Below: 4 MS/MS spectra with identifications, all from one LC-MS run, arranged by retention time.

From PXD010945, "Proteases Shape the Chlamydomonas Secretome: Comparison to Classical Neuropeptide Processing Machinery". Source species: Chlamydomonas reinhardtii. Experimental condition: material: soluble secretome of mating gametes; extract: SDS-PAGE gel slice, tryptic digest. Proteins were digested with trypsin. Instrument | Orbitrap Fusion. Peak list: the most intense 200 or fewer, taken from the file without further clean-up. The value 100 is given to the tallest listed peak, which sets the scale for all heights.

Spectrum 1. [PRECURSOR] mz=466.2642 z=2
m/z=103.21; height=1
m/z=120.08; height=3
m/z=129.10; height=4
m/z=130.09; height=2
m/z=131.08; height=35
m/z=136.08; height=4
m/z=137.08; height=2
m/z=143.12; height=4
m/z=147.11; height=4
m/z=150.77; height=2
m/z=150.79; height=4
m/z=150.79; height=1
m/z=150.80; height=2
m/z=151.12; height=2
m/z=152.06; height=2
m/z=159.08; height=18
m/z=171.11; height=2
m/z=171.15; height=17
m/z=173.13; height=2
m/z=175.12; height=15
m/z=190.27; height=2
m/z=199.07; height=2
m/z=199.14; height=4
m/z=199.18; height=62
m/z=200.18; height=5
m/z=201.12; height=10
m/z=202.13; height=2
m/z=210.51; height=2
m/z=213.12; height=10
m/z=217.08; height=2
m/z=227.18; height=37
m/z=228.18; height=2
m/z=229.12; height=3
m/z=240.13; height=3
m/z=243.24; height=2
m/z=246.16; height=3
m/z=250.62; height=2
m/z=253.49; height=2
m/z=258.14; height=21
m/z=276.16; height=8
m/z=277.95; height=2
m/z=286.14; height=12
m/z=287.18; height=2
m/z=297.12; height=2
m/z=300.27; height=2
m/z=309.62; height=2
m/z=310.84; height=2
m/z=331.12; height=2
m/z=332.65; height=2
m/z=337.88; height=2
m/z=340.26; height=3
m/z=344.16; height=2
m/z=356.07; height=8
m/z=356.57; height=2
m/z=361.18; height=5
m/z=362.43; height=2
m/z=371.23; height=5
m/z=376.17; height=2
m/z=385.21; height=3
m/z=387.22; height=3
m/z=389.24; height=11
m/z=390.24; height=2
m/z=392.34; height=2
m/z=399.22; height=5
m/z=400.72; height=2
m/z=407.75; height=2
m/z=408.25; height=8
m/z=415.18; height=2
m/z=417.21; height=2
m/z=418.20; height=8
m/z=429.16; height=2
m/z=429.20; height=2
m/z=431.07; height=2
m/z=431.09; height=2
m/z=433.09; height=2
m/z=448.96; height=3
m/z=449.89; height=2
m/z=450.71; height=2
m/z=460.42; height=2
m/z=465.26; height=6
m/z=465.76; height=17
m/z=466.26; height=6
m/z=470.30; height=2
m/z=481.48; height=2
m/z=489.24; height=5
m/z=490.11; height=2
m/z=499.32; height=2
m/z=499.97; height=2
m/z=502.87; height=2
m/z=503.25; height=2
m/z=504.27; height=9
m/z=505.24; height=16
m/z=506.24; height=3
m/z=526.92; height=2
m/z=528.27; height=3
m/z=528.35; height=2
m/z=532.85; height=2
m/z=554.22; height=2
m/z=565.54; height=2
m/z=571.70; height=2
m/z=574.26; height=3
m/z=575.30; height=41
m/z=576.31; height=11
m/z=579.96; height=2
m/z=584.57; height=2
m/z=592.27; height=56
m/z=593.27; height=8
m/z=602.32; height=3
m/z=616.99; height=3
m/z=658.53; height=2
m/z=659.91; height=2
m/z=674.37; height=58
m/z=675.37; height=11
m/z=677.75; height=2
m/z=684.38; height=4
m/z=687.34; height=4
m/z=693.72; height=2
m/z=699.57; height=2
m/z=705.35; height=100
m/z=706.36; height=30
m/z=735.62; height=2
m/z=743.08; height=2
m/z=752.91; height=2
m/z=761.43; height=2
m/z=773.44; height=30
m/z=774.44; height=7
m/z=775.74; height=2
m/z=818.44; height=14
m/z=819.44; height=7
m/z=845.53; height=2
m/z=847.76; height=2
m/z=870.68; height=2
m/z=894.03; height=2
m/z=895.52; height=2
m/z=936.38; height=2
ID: ILLSSGADR
Match confidence: 99%
Precursor neutral mass: 930.514 Da
Peak labels:
  175.12 y1 +R
  361.18 y3 +AD
  418.20 y4 +G
  505.24 y5 +S
  592.27 y6 +S
  705.35 y7 +L
  818.44 y8 +L
  227.18 b2 +IL
  340.26 b3 +L
  344.16 y3-NH3
  574.26 y6-H2O
  687.34 y7-H2O
  400.72 y8-H2O 2+
  199.18 a2
  466.26 precursor 2+
  173.13 int. LS-CO
  201.12 int. LS
  331.12 int. SGAD
  200.18 a2 isotope
  202.13 int. LS isotope
  228.18 b2 isotope
  506.24 y5 isotope
  593.27 y6 isotope
  706.36 y7 isotope
  819.44 y8 isotope

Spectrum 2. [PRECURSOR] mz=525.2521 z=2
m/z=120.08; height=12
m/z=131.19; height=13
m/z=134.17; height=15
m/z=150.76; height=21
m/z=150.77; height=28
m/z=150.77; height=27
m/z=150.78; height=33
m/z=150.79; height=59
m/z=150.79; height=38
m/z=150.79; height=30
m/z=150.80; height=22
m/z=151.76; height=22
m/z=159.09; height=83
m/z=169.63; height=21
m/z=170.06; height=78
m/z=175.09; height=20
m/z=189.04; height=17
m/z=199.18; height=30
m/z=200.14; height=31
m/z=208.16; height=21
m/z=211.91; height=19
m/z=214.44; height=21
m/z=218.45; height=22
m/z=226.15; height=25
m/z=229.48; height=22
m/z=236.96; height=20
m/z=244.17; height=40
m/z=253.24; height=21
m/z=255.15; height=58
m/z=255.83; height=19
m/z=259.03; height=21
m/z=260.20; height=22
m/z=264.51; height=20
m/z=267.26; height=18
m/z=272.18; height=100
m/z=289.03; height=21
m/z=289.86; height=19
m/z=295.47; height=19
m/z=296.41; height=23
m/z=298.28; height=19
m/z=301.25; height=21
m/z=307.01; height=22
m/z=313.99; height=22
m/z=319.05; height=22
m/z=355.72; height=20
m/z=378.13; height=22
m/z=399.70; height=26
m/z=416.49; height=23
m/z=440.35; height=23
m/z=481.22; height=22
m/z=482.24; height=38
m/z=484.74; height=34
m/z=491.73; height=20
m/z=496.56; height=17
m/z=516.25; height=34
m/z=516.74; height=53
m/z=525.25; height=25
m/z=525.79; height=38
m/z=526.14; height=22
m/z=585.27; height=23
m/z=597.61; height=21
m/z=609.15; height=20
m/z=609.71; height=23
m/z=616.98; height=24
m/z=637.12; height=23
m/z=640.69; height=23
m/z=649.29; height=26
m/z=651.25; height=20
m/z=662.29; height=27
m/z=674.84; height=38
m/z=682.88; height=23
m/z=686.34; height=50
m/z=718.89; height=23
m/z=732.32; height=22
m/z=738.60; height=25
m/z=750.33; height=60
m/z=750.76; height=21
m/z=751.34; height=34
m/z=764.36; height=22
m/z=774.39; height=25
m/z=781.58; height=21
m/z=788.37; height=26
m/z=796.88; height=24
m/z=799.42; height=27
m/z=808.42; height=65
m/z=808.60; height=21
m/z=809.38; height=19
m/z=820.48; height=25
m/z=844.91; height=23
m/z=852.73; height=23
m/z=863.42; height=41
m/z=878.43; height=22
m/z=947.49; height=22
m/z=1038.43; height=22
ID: WLTM[+15.9949]EEPK
Match confidence: 99%
Precursor neutral mass: 1048.490 Da
Peak labels:
  244.17 y2 +PK
  649.29 y5 +M[+15.9949]EE
  750.33 y6 +T
  863.42 y7 +L
  226.15 y2-H2O
  686.34 y6-CH4SO
  732.32 y6-H2O
  799.42 y7-CH4SO
  272.18 a2
  516.25 precursor-H2O 2+
  516.74 precursor-NH3 2+
  525.25 precursor 2+
  159.09 imm. W
  751.34 y6 isotope

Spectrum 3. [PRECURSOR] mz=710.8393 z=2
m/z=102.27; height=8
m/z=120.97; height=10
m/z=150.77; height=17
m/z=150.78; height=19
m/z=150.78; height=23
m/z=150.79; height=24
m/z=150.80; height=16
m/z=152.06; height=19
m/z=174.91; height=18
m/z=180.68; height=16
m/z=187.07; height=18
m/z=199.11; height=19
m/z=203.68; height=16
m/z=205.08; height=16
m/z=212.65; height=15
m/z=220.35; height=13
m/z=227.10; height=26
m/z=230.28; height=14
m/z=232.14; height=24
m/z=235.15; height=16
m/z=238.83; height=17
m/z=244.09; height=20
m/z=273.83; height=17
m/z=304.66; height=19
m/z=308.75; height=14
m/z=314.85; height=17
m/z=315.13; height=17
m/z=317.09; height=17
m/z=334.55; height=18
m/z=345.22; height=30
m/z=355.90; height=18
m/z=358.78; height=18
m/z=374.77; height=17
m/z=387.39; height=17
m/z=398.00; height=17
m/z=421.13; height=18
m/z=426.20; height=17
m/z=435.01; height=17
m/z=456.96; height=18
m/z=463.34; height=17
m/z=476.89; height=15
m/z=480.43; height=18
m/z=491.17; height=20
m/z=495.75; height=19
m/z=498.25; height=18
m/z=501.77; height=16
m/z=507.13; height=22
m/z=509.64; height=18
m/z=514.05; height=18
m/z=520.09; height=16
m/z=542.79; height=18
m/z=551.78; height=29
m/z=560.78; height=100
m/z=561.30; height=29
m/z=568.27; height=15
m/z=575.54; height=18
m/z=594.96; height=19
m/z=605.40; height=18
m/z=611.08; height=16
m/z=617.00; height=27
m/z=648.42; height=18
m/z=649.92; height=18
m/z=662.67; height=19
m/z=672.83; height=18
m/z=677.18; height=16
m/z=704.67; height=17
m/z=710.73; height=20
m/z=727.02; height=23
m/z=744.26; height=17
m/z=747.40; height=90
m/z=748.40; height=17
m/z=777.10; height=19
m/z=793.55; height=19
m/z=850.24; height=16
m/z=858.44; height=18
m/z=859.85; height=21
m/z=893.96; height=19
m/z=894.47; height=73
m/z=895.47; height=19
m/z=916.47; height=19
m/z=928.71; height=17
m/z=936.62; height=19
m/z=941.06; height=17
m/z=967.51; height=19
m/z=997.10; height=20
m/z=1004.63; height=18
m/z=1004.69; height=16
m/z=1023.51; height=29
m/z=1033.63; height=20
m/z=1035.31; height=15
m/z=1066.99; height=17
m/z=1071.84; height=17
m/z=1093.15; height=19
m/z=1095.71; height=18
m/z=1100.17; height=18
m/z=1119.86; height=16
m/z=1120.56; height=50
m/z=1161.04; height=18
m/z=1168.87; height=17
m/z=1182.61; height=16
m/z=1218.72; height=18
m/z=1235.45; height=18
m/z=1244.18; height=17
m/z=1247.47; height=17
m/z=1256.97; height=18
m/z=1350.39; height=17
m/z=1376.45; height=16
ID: ADNPEFSVTDIGR
Match confidence: 99%
Precursor neutral mass: 1419.664 Da
Peak labels:
  232.14 y2 +GR
  345.22 y3 +I
  561.30 y5 +TD
  747.40 y7 +SV
  894.47 y8 +F
  1023.51 y9 +E
  1120.56 y10 +P
  560.78 y10 2+
  187.07 b2 +AD
  551.78 y10-H2O 2+
  748.40 y7 isotope
  895.47 y8 isotope

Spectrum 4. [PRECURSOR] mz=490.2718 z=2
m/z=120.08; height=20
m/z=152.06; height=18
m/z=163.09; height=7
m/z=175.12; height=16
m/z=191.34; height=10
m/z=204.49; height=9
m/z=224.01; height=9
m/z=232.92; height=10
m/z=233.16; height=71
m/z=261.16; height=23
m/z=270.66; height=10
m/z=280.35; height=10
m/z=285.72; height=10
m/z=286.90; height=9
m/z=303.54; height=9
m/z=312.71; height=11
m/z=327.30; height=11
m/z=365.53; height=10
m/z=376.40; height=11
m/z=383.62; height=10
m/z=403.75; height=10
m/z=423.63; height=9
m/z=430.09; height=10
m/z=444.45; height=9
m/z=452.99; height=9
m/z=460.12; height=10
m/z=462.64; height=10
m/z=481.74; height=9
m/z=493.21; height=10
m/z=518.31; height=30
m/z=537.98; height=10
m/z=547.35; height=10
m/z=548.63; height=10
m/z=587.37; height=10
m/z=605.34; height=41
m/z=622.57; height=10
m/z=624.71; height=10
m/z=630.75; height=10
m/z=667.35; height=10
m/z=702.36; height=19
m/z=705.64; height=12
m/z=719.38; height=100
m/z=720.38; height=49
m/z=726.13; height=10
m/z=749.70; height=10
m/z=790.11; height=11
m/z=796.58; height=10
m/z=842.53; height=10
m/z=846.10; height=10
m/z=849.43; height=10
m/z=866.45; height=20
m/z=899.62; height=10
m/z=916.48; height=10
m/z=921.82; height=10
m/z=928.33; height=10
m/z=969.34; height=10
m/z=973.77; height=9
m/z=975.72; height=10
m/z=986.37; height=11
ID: LFNSPVFR
Match confidence: 99%
Precursor neutral mass: 978.529 Da
Peak labels:
  175.12 y1 +R
  518.31 y4 +PVF
  605.34 y5 +S
  719.38 y6 +N
  866.45 y7 +F
  261.16 b2 +LF
  702.36 y6-NH3
  849.43 y7-NH3
  233.16 a2
  120.08 imm. F
  720.38 y6 isotope